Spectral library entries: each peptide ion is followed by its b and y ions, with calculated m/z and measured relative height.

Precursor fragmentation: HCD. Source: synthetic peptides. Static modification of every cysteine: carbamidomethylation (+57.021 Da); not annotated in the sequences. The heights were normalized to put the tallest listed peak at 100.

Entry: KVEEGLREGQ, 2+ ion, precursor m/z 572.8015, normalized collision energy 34
(147.076 49%) (y1)
(204.098 3%) (y2)
(228.171 9%) (b2)
(357.213 7%) (b3)
(471.256 2%) (b8^2+)
(486.256 3%) (b4)
(489.242 7%) (y4)
(499.767 8%) (b9^2+)
(602.326 4%) (y5)
(659.347 31%) (y6)
(788.390 26%) (y7)
(917.432 100%) (y8)
(1016.501 47%) (y9)

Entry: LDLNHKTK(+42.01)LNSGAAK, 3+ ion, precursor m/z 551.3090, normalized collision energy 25
(147.113 17%) (y1)
(218.150 7%) (y2)
(229.118 24%) (b2)
(342.202 5%) (b3)
(361.203 1%) (b6^2+)
(411.727 5%) (b7^2+)
(415.740 3%) (y8^2+)
(433.241 7%) (y5)
(456.245 4%) (b4)
(466.264 11%) (y9^2+)
(496.780 20%) (b8^2+)
(530.311 20%) (y10^2+)
(547.283 23%) (y6)
(553.322 24%) (b9^2+)
(593.304 5%) (b5)
(598.841 55%) (y11^2+)
(610.343 3%) (b10^2+)
(655.862 67%) (y12^2+)
(660.367 17%) (y7)
(682.370 3%) (b12^2+)
(712.404 100%) (y13^2+)
(717.889 20%) (b13^2+)
(721.399 7%) (b6)
(753.407 43%) (b14^2+)
(769.918 95%) (y14^2+)
(830.473 8%) (y8)
(931.521 8%) (y9)
(1059.616 3%) (y10)

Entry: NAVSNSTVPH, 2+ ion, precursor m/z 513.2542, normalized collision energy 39
(156.077 28%) (y1)
(186.087 35%) (b2)
(253.130 100%) (y2)
(285.156 16%) (b3)
(352.198 3%) (y3)
(540.278 2%) (y5)
(741.353 3%) (y7)

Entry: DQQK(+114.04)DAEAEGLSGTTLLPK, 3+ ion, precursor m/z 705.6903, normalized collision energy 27
(147.113 9%) (y1)
(244.093 26%) (b2)
(244.166 60%) (y2)
(357.250 12%) (y3)
(372.151 8%) (b3)
(465.202 8%) (b7^2+)
(470.334 4%) (y4)
(500.720 7%) (b8^2+)
(565.241 6%) (b9^2+)
(571.381 6%) (y5)
(593.752 14%) (b10^2+)
(614.289 8%) (b4)
(650.294 3%) (b11^2+)
(672.429 8%) (y6)
(693.810 7%) (b12^2+)
(729.316 5%) (b5)
(729.451 51%) (y7)
(800.353 7%) (b6)
(816.483 100%) (y8)
(872.460 5%) (y16^2+)
(929.396 12%) (b7)
(929.567 11%) (y9)
(936.489 7%) (y17^2+)
(986.588 39%) (y10)
(1000.433 12%) (b8)
(1115.631 11%) (y11)
(1129.476 7%) (b9)

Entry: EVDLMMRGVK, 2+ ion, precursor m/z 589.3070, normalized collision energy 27
(147.113 56%) (y1)
(229.118 31%) (b2)
(246.181 4%) (y2)
(303.203 6%) (y3)
(344.145 26%) (b3)
(417.738 34%) (y7^2+)
(457.229 9%) (b4)
(459.304 11%) (y4)
(475.252 42%) (y8^2+)
(524.786 43%) (y9^2+)
(590.344 39%) (y5)
(721.385 54%) (y6)
(834.469 38%) (y7)
(875.411 8%) (b7)
(932.433 12%) (b8)
(949.496 100%) (y8)
(1031.501 27%) (b9)

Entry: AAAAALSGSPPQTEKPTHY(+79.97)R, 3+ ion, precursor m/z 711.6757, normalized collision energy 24
(143.081 3%) (b2)
(214.119 11%) (b3)
(285.156 15%) (b4)
(356.193 20%) (b5)
(469.277 15%) (b6)
(556.309 8%) (b7)
(613.330 1%) (b8)
(668.806 1%) (y10^2+)
(700.362 3%) (b9)
(717.332 37%) (y11^2+)
(753.308 2%) (y5)
(760.848 13%) (y12^2+)
(789.359 64%) (y13^2+)
(832.875 100%) (y14^2+)
(889.417 57%) (y15^2+)
(924.936 37%) (y16^2+)
(960.454 8%) (y17^2+)
(995.973 5%) (y18^2+)

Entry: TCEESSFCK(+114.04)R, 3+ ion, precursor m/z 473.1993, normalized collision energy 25
(175.119 12%) (y1)
(262.086 34%) (b2)
(289.147 12%) (y3^2+)
(362.682 30%) (y4^2+)
(391.128 10%) (b3)
(406.198 10%) (y5^2+)
(417.257 24%) (y2)
(449.714 15%) (y6^2+)
(514.235 3%) (y7^2+)
(520.171 15%) (b4)
(577.287 100%) (y3)
(578.756 30%) (y8^2+)
(607.203 7%) (b5)
(658.772 29%) (y9^2+)
(694.235 9%) (b6)
(724.356 32%) (y4)
(811.388 12%) (y5)
(898.420 15%) (y6)
(1027.463 4%) (y7)

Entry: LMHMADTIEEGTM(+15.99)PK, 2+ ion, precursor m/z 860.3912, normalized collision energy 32
(147.113 44%) (y1)
(244.166 35%) (y2)
(382.191 100%) (b3)
(391.201 5%) (y3)
(492.249 4%) (y4)
(513.231 19%) (b4)
(549.270 10%) (y5)
(584.268 12%) (b5)
(678.313 12%) (y6)
(699.295 11%) (b6)
(738.329 64%) (y13^2+)
(800.343 9%) (b7)
(803.849 8%) (y14^2+)
(807.355 12%) (y7)
(913.427 5%) (b8)
(920.439 10%) (y8)
(1021.487 13%) (y9)
(1042.470 6%) (b9)
(1136.514 22%) (y10)
(1207.551 37%) (y11)
(1329.581 4%) (b12)
(1338.592 32%) (y12)
(1475.651 7%) (y13)

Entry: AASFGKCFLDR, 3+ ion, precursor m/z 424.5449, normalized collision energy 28
(143.081 32%) (b2)
(175.119 26%) (y1)
(230.114 5%) (b3)
(290.146 10%) (y2)
(355.668 2%) (y5^2+)
(403.230 17%) (y3)
(419.716 12%) (y6^2+)
(448.226 72%) (y7^2+)
(521.761 41%) (y8^2+)
(550.298 22%) (y4)
(565.277 100%) (y9^2+)
(600.795 31%) (y10^2+)
(710.329 55%) (y5)
(722.329 1%) (b7)
(838.424 6%) (y6)
(895.445 28%) (y7)

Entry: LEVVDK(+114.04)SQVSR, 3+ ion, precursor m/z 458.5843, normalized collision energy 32
(175.119 16%) (y1)
(243.134 81%) (b2)
(262.151 39%) (y2)
(342.202 12%) (b3)
(361.219 38%) (y3)
(409.728 16%) (y6^2+)
(467.241 21%) (y7^2+)
(489.278 38%) (y4)
(516.775 15%) (y8^2+)
(556.298 5%) (b5)
(566.309 8%) (y9^2+)
(576.310 100%) (y5)
(818.448 30%) (y6)
(933.475 93%) (y7)
(1032.543 30%) (y8)

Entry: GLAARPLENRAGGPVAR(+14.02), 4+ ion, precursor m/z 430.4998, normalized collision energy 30
(171.113 5%) (b2)
(189.135 3%) (y1)
(417.570 1%) (y12^3+)
(456.262 10%) (y9^2+)
(469.604 1%) (y13^3+)
(493.283 13%) (y14^3+)
(516.962 100%) (y15^3+)
(520.783 1%) (y10^2+)
(570.336 3%) (y6)
(577.325 1%) (y11^2+)
(625.852 14%) (y12^2+)
(641.373 3%) (y7)
(680.876 3%) (b14^2+)